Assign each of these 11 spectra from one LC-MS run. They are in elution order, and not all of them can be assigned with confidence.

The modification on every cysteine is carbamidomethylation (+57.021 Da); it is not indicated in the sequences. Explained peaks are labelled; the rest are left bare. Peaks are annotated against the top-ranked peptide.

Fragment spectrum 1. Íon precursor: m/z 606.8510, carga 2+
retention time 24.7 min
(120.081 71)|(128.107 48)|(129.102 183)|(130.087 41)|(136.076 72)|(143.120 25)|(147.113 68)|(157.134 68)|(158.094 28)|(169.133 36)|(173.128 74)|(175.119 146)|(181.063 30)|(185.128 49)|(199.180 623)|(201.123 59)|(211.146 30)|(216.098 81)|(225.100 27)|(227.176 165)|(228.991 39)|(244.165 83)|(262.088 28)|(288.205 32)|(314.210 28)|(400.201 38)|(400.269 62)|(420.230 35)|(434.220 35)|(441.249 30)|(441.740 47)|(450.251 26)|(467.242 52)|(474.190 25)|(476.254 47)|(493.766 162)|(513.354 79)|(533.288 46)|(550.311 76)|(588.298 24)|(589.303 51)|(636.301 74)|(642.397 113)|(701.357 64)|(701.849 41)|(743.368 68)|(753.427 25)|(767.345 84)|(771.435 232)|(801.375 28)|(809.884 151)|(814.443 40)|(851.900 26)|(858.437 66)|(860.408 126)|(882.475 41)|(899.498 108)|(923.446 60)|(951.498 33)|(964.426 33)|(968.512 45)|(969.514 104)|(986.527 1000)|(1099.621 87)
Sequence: not identified

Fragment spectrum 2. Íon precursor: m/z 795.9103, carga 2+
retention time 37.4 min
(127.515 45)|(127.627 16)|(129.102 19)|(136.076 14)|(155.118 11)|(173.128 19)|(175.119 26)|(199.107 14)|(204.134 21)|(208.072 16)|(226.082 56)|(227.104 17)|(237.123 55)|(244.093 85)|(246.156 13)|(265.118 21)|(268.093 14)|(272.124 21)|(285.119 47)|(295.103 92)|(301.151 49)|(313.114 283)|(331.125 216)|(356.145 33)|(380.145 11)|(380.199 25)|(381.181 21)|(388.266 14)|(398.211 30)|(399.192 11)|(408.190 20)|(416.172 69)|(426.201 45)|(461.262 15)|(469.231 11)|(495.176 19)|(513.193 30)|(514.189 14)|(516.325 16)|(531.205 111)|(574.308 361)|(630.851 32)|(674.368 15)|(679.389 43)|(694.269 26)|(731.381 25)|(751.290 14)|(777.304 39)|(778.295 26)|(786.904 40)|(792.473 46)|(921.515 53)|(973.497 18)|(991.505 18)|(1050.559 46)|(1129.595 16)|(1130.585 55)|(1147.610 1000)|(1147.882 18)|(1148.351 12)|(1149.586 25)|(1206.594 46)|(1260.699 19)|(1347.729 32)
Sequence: none found

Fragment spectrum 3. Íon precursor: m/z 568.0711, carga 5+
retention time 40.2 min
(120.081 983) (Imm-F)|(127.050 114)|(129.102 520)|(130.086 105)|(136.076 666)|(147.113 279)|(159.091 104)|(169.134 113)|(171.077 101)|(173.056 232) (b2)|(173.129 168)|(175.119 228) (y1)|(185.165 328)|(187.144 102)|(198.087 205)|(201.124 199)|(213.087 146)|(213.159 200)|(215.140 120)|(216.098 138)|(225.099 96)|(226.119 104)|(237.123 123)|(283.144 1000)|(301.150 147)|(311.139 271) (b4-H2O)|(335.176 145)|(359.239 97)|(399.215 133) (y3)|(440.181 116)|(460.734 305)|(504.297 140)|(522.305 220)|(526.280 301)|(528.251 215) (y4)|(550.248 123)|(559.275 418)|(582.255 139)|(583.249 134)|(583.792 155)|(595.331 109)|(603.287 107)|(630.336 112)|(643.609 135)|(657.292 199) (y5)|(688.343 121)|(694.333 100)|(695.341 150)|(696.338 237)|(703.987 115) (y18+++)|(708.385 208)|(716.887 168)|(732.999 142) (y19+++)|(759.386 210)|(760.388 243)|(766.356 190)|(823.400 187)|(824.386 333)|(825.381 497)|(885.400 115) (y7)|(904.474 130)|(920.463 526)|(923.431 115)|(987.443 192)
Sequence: GN[Deamidated]GVVLVSHQGRPGDNDFTDLEEHSR, 60%; or GNGVVLVSHQGRPGDN[Deamidated]DFTDLEEHSR, 5%

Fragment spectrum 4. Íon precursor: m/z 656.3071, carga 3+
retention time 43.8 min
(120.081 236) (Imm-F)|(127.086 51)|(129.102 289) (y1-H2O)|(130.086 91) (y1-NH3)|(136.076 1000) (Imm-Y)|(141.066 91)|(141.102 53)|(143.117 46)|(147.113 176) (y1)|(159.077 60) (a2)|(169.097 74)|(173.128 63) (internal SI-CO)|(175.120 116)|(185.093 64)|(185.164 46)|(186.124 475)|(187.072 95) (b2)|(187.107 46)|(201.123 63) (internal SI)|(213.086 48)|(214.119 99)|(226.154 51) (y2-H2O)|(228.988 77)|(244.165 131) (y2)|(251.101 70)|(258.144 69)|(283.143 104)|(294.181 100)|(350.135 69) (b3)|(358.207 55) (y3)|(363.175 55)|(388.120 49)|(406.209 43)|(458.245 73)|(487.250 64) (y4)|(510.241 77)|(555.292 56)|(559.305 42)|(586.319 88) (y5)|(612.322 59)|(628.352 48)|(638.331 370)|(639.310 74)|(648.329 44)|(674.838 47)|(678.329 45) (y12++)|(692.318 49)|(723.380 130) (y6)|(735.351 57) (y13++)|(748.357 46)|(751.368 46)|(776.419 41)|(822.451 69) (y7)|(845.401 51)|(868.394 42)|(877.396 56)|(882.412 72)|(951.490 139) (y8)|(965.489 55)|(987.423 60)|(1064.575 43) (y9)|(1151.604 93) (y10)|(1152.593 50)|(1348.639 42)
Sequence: ADYFNGM[Oxidation]SIEVHVENPK at M+1, 99%

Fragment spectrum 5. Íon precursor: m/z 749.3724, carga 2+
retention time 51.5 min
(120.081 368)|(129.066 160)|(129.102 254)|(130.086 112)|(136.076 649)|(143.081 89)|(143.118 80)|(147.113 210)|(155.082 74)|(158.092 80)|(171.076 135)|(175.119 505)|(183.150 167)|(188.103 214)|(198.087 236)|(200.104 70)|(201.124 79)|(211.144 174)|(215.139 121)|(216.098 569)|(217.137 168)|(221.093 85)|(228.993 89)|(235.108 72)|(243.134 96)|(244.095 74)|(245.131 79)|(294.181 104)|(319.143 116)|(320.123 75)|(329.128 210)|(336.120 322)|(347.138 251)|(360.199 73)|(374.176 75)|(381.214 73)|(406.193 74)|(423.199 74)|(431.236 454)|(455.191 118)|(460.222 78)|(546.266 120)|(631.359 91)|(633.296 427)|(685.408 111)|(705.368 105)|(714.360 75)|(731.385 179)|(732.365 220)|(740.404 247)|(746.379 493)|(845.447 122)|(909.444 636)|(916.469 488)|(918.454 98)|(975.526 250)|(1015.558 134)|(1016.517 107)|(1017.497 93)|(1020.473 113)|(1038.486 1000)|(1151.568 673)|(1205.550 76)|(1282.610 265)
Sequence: no confident match

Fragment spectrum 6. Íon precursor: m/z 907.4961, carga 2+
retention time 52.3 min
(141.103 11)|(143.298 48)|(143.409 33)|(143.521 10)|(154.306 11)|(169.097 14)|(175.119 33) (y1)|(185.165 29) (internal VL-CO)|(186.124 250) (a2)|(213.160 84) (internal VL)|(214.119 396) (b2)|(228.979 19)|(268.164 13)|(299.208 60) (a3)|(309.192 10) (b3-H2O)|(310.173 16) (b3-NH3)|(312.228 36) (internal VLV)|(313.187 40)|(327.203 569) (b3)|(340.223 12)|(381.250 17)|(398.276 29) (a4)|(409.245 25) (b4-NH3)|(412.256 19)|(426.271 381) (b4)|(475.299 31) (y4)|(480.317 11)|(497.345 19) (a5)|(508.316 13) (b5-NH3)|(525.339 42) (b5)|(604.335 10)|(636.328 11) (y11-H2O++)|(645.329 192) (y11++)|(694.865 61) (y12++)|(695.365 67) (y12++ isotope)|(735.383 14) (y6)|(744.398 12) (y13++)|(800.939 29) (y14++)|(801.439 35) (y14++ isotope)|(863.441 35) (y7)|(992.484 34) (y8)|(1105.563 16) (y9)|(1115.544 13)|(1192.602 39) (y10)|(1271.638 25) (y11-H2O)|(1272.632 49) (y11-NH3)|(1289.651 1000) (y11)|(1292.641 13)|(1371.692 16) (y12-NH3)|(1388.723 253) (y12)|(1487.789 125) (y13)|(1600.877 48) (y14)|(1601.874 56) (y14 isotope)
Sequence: NVLVVPSLEQMESAK[Methyl]R, 85%

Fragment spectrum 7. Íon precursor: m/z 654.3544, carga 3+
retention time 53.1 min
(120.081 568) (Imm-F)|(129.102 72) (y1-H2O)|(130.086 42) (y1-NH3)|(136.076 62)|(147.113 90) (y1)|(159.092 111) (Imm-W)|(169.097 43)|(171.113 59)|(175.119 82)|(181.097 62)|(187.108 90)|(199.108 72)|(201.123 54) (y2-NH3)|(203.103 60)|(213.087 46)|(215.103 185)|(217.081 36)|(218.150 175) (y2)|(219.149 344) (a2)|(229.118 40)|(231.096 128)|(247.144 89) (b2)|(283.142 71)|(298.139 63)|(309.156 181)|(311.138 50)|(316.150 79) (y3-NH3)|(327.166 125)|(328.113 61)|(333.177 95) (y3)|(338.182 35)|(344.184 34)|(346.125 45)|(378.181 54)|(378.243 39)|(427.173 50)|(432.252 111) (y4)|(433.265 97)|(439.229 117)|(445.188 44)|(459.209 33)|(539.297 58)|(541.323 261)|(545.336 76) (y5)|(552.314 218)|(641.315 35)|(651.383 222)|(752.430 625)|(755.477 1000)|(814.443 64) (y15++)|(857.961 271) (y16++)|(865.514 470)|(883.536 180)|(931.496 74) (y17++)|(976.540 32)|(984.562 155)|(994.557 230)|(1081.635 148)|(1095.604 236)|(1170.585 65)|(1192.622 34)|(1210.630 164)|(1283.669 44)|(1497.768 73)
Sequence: VFSGTIRPGSEVWLVN[Deamidated]AK, 90%

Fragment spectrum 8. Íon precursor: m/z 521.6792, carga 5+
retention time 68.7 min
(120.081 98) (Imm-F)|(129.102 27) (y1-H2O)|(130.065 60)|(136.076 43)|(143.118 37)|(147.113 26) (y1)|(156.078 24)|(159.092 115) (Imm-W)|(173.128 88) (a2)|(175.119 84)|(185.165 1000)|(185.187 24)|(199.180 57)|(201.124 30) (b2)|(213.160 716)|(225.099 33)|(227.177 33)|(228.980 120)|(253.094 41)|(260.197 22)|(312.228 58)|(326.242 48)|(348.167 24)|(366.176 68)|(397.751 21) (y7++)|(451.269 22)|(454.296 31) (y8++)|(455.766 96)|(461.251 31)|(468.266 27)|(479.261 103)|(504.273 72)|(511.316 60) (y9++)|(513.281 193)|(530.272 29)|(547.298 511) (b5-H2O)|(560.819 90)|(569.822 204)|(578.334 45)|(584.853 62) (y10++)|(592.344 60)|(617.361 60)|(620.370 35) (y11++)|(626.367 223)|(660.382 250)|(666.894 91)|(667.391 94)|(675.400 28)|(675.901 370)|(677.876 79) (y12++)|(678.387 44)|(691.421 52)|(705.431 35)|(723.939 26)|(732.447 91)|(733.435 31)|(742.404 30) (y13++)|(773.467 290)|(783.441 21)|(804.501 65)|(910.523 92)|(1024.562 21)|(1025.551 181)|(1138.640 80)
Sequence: TVNIHALDAWEDAFNLALR[Methyl]HGVK, 25%; or TVNIHALDAWEDAFNLALRHGVK[Methyl], 5%

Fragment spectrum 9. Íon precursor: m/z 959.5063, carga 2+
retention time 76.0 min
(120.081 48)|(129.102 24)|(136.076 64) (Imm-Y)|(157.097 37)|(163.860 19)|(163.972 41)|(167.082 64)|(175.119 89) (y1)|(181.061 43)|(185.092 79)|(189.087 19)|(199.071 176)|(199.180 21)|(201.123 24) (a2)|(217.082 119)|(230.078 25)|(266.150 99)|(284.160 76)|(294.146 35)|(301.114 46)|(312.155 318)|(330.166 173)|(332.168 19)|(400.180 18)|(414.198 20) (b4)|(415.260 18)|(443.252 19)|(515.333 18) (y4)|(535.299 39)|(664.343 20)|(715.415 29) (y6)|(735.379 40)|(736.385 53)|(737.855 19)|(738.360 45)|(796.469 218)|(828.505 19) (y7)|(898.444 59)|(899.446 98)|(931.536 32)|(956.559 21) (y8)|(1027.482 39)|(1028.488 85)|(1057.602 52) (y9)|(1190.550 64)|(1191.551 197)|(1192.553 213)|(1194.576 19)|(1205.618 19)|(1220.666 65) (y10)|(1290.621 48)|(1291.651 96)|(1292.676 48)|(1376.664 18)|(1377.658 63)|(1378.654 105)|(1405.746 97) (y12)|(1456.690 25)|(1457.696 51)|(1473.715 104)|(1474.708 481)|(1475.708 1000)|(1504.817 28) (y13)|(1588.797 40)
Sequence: LN[Deamidated]NAVNAYTQIAEILNR, 60%; or LNN[Deamidated]AVNAYTQIAEILNR, 30%

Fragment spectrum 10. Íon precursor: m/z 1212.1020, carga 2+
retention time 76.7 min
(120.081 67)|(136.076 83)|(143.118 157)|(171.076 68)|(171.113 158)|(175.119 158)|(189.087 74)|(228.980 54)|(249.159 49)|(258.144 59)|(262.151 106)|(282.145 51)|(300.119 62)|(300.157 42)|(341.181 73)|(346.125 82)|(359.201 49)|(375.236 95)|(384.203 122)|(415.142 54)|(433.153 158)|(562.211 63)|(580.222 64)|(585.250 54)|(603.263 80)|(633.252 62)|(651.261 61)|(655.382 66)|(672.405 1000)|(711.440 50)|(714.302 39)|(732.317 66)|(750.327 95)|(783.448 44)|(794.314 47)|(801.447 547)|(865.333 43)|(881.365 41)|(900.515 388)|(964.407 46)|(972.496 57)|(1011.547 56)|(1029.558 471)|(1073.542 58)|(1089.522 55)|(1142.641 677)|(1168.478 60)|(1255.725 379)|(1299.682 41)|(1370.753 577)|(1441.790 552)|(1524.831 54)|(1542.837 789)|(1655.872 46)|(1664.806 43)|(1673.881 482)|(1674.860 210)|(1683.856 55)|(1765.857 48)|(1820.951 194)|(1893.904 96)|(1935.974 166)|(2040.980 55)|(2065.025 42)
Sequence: no reliable match

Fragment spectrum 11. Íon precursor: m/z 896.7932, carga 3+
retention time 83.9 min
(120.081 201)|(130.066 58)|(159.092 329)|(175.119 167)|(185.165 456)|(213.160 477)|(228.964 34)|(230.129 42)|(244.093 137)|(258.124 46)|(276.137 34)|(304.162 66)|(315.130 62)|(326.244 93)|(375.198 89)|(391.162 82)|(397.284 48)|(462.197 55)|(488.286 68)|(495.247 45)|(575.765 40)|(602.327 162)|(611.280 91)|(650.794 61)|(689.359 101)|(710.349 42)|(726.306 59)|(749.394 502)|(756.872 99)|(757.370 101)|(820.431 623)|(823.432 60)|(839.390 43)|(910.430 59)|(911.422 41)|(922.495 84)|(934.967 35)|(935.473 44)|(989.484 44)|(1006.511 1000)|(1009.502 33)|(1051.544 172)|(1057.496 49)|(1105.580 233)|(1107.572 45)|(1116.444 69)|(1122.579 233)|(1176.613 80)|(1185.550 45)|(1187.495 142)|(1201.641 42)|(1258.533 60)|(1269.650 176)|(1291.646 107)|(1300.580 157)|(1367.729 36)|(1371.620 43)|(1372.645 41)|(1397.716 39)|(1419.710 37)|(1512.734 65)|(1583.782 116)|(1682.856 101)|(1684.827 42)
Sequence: unidentified

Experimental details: Recorded for this sample: organism: Metallosphaera javensis; material: whole cells; treatment: none (host monoculture). The protease used was trypsin. Spectra were recorded on Orbitrap Exploris 480 using HCD fragmentation.